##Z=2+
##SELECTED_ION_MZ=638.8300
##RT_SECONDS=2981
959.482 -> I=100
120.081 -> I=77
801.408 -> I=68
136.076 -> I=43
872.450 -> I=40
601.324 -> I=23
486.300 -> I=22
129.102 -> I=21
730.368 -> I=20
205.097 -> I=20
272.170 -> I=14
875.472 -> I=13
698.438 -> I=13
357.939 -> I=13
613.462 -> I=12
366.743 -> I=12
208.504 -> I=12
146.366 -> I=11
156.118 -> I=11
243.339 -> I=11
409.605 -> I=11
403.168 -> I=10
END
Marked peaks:
- 272.17: y2 +PR
- 486.30: y4 +IT
- 601.32: y5 +D
- 730.37: y6 +E
- 801.41: y7 +A
- 872.45: y8 +A
- 959.48: y9 +S
- 205.10: b2 +FG
- 120.08: imm F
Call: FGLSAAEDITPR
Reliability: firm
Molecular formula: C56H89N15O19
Calculated monoisotopic mass: 1275.6459 Da
Error: -0.4 ppm
Intensity explained: 67%
Bonds covered: 8 of 11
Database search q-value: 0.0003
From protein: Protein PAXX (PAXX, Q9BUH6)
Taxon: Homo sapiens
Neutral mass: 1275.645 Da
Residues the ladder does not order: F1-G2, I9-T10, P11-R12

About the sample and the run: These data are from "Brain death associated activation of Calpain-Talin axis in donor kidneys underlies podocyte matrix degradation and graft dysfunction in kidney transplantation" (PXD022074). Sample origin: Homo sapiens. Recorded for this sample: run type: fraction series; material: kidney cortex biopsy, pooled; fraction: gel slice 20. Peptides were produced with trypsin as the protease. Source instrument: Q Exactive HF.